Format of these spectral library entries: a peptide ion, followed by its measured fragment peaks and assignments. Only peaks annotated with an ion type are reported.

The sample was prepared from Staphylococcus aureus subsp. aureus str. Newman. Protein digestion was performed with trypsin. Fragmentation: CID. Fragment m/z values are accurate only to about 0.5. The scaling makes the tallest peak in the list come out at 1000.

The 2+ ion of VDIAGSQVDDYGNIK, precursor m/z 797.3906
328.23:80 b3
399.19:113 b4
431.24:149 y4
525.33:78 b6-H2O
543.33:65 b6
594.41:239 y5
633.88:200 y12^2
653.42:72 b7-H2O
671.44:156 b7
681.43:115 y13-H2O^2
690.51:283 y13^2
709.49:147 y6
747.79:76 y14^2
752.51:131 b8-H2O
770.49:369 b8
788.29:468 precursor-H2O^2
824.40:697 y7
923.51:542 y8
1000.56:85 b10
1034.57:90 y9-NH3
1051.56:328 y9
1138.56:320 y10
1163.63:115 b11
1177.68:231 y11-H2O
1178.73:66 y11-H2O+i
1195.62:1000 y11
1248.77:64 y12-H2O
1266.68:311 y12
1447.67:157 b14
Match probability: 99%

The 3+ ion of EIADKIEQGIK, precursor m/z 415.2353
225.05:137 b2-H2O
296.14:93 b3-H2O
317.31:43 y3
326.81:205 b6-H2O^2
408.29:244 y7^2
445.25:107 y4
465.74:411 y8^2
501.26:1000 y9^2
539.25:47 b5-H2O
574.40:167 y5
Match probability: 99%